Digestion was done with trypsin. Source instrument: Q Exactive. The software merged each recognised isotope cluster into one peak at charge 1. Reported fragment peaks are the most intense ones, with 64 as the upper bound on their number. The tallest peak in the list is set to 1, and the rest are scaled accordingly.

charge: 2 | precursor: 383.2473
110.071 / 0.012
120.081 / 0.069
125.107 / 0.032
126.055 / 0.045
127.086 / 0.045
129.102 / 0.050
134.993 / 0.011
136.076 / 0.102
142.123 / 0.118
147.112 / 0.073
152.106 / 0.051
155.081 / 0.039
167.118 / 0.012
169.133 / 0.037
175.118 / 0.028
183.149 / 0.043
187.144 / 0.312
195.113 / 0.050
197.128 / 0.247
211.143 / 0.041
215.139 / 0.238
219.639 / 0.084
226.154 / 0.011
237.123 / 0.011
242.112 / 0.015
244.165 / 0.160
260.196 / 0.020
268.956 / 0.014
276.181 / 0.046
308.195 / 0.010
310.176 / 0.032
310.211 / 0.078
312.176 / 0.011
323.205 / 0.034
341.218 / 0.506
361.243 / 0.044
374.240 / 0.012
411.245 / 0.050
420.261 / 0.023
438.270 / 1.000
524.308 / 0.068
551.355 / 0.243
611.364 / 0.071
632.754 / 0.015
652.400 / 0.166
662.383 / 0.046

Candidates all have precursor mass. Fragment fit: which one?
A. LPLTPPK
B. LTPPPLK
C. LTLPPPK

Answer: C
Count of matched b and y ions: 5 for A, 6 for B and 9 for C.

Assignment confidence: 99%
Annotated peaks: 438.27 -> y_4, 341.22 -> y_3, 187.14 -> a_2, 197.13 -> b_2-H2O, 551.36 -> y_5, 215.14 -> b_2, 652.40 -> y_6, 244.17 -> y_2, 219.64 -> y_4²⁺, 310.21 -> b_3-H2O, 147.11 -> y_1, 195.11 -> int(PP), 129.10 -> y_1-H2O, 276.18 -> y_5²⁺, 183.15 -> int(LP-CO), 211.14 -> int(LP), 323.21 -> y_3-H2O, 420.26 -> y_4-H2O, 374.24 -> precursor-H2O²⁺, 167.12 -> int(PP-CO), 226.15 -> y_2-H2O, 308.20 -> int(LPP)